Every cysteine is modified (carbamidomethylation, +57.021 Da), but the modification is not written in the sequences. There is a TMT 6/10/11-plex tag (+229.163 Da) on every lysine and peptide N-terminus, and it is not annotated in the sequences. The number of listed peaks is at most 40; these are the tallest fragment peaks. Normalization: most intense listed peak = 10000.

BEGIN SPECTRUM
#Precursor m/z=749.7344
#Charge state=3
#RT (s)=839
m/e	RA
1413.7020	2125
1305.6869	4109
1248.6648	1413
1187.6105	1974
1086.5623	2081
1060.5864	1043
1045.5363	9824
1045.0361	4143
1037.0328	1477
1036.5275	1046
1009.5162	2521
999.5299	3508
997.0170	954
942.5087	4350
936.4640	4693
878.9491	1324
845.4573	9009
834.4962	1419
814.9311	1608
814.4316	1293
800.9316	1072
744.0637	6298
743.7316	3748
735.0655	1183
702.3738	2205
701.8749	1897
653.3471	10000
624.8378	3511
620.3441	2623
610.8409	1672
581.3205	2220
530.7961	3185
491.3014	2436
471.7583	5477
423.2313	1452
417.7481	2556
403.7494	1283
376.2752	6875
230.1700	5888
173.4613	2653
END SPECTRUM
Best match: SCKPETSGPPQEDK [almost certain]
Modifications: only the fixed ones
Theoretical neutral mass: 2246.1821 Da
Bonds covered: 9 of 13
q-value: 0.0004
From protein: T-complex protein 11 homolog (TCP11, Q8WWU5)
Location: 20-33
Observed mass: 2246.181 Da
Residues the ladder does not order: S1-K3, P4-E5, P10-Q11
Annotation: 230.1700 whole tag, 376.2752 y1, 417.7481 b3 2+, 423.2313 y5 2+, 471.7583 y6 2+, 491.3014 y2, 530.7961 b5 2+, 581.3205 b6 2+, 620.3441 y3, 624.8378 b7 2+, 653.3471 b8 2+, 701.8749 b9 2+, 702.3738 b9 2+ isotope, 743.7316 precursor-H2O 3+, 744.0637 precursor-NH3 3+, 814.4316 b11 2+, 814.9311 b11 2+ isotope, 834.4962 b3, 845.4573 y5, 878.9491 b12 2+, 936.4640 b13 2+, 942.5087 y6, 999.5299 y7, 1060.5864 b5, 1086.5623 y8, 1187.6105 y9, 1248.6648 b7, 1305.6869 b8, 1413.7020 y11

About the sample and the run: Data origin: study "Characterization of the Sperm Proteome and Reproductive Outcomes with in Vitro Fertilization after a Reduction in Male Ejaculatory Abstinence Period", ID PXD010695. Derived from Homo sapiens. The sample: material: sperm from semen; clinical group: normal. Proteins were cut into peptides with trypsin. The mass spectrometer used was Orbitrap Fusion, with HCD as the fragmentation method.